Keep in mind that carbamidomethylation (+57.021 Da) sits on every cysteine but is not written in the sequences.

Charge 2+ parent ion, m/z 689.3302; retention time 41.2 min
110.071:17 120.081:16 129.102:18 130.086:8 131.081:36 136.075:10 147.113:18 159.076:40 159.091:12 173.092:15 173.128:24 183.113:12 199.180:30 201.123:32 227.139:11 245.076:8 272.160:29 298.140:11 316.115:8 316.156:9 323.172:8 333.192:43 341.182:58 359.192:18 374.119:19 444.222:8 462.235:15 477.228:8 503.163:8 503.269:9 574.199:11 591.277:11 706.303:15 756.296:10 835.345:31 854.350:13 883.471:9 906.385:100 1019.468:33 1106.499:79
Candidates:
#1 SAISIAEDEEWK, probability 0.65
#2 SAISLAEDEEWK, probability 0.35
The sequence fits with Ile and with Leu.
Annotation, assuming the first:
906.39  y7
1106.50  y9
341.18  b4-H2O
333.19  y2
159.08  b2
131.08  a2
1019.47  y8
201.12  internal-IS
835.35  y6
272.16  b3
173.13  internal-IS-CO
374.12  internal-EDE
129.10  y1-H2O
359.19  b4
147.11  y1
706.30  y5
462.24  y3
159.09  immonium W
183.11  internal-IS-H2O
591.28  y4
316.12  internal-AED
130.09  y1-NH3
503.16  internal-EDEE
444.22  y3-H2O
245.08  internal-ED

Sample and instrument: Species sampled: Homo sapiens. Conditions of this sample: clinical group: histologically normal; time: adult; material: liver; extract: SDS-PAGE gel protein fractionation; method: gel fractionation, LTQ Orbitrap Velos; fraction: 07. The protein sample was treated with trypsin for digestion. Fragmented using HCD.